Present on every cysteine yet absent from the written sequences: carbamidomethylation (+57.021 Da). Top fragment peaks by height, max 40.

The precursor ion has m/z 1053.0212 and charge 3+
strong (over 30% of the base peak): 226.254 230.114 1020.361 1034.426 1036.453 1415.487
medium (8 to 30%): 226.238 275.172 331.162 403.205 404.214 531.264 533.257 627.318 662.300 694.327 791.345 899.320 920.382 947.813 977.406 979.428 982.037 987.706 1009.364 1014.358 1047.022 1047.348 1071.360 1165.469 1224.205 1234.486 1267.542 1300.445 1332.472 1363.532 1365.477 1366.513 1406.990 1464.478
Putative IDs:
1. TQTEEEAEHES[Phospho]DDDES[Phospho]MGGEEEEEAGK (0.99)
Calculated monoisotopic mass: 3156.0435 Da
Observed mass: 3156.042 Da
Ion assignments: 230.114 is b2, 1034.426 is y10, 1020.361 is prec-H3PO4(3+), 1415.487 is y25-H3PO4(2+), 977.406 is y9, 275.172 is y3, 1047.348 is prec-NH3(3+), 1464.478 is y25(2+), 404.214 is y4, 947.813 is b16-H3PO4(2+), 791.345 is y7, 533.257 is y5, 331.162 is b3, 1165.469 is y11, 662.300 is y6, 1332.472 is y12, 920.382 is y8, 1071.360 is y19-H3PO4(2+), 1363.532 is y13-H3PO4, 1300.445 is y23-H3PO4(2+), 1234.486 is y12-H3PO4, 1047.022 is prec-H2O(3+)

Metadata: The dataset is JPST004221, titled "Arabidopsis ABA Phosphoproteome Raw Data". The sample originates from Arabidopsis thaliana. Protein cleavage by trypsin. Instrument: Q Exactive; fragmentation: HCD.